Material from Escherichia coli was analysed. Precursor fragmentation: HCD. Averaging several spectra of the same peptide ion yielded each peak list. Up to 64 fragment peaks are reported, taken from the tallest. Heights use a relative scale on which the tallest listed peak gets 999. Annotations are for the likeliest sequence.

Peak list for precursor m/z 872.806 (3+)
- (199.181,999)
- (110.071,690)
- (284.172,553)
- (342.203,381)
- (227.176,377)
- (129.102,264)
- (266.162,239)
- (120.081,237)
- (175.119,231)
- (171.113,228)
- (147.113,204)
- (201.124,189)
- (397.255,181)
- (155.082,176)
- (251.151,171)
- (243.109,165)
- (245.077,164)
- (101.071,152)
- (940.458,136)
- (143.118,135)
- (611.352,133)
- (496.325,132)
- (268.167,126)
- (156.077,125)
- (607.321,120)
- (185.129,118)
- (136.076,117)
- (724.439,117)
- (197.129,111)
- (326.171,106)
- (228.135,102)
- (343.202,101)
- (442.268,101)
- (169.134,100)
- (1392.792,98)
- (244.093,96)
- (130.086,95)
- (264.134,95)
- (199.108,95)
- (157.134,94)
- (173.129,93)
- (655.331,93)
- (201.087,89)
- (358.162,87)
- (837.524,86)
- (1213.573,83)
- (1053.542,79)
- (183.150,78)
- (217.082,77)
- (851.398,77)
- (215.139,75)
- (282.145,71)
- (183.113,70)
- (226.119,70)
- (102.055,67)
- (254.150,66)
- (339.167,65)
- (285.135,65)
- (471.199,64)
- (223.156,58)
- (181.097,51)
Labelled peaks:
- 147.113: y1 +K
- 284.172: y2 +H
- 397.255: y3 +L
- 496.325: y4 +V
- 611.352: y5 +D
- 724.439: y6 +L
- 837.524: y7 +L
- 1392.792: y12
- 227.176: b2 +IL
- 342.203: b3 +D
- 129.102: y1-H2O
- 130.086: y1-NH3
- 266.162: y2-H2O
- 199.181: a2
- 143.118: int GL-CO
- 171.113: int GL
- 181.097: int PT-H2O
- 199.108: int PT
- 217.082: int DE-CO
- 223.156: int LH-CO
- 245.077: int DE
- 251.151: int LH
- 285.135: int HF
- 358.162: int LDE
- 471.199: int HFAD
- 607.321: int PTTGLH
- 101.071: imm Q
- 102.055: imm E
- 110.071: imm H
- 120.081: imm F
- 343.202: b3 isotope
Best candidate: ILDEPTTGLHFADIQQLLDVLHK
ID confidence: strong
Calculated mass: 2615.3959 Da | Explained intensity: 67% | Backbone bonds with an ion: 10 of 22 | Species: Escherichia coli | Order taken from the database: E4-F11, A12-Q16